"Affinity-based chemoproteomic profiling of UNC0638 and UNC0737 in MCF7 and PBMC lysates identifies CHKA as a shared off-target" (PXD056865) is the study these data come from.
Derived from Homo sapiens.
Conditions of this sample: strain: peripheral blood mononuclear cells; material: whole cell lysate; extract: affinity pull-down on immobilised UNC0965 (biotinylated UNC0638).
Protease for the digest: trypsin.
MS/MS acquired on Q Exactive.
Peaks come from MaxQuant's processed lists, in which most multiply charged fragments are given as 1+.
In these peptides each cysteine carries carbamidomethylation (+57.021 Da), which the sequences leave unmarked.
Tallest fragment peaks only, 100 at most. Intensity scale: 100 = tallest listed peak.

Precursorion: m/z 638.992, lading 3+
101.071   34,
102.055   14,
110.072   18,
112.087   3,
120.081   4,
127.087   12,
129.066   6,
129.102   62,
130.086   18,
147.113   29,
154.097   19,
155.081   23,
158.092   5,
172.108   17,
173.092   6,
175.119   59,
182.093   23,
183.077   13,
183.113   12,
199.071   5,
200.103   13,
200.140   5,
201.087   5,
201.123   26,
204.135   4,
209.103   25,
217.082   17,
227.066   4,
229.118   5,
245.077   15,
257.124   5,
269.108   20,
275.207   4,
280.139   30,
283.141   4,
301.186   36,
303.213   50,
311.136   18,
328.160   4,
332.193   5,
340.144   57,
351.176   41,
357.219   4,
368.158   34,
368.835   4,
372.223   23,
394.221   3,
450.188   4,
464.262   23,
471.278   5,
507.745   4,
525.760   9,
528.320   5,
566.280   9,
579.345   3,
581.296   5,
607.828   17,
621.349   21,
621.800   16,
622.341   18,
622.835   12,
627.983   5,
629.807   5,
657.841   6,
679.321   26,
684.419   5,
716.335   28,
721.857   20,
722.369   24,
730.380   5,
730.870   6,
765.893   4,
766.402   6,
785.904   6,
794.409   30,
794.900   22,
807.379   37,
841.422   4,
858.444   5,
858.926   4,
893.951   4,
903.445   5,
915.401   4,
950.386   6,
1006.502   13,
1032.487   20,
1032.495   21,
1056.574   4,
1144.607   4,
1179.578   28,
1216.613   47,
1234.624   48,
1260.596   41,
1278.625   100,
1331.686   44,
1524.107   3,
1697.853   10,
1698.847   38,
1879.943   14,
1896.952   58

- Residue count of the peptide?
  18 residues long.

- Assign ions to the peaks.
  a(1) = 101.071 | immonium E = 102.055 | immonium R-NH3 = 112.087 | y(1)-H2O = 129.102 | y(1)-NH3 = 130.086 | y(1) = 147.113 | a(2) = 172.108 | b(2)-H2O = 182.093 | b(2)-NH3 = 183.077 | b(2) = 200.103 | int AQG = 257.124 | b(3)-NH3 = 311.136 | b(3) = 328.160 | y(3) = 332.193 | b(4)-NH3 = 368.158 | y(8)++ = 471.278 | y(5) = 528.320 | y(11)++ = 622.835 | y(12)-NH3++ = 657.841 | y(6) = 684.419 | y(13)-NH3++ = 721.857 | y(13)++ = 730.380 | y(14)++ = 765.893 | y(14)++ M+1 = 766.402 | y(15)-NH3++ = 785.904 | y(15)++ = 794.409 | y(16)++ = 858.444 | y(17)++ = 893.951 | y(9) = 1056.574 | y(12) = 1331.686 | y(16)-H2O = 1697.853 | y(16)-NH3 = 1698.847

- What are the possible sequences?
  - QAQGAQSTSDEKRPVGQK - confident, 99%

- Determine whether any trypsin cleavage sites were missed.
  1, after K12.

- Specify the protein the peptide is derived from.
  Phosphatidylinositol 4-phosphate 5-kinase type-1 gamma (PIP5K1C, O60331), residues 334 to 351.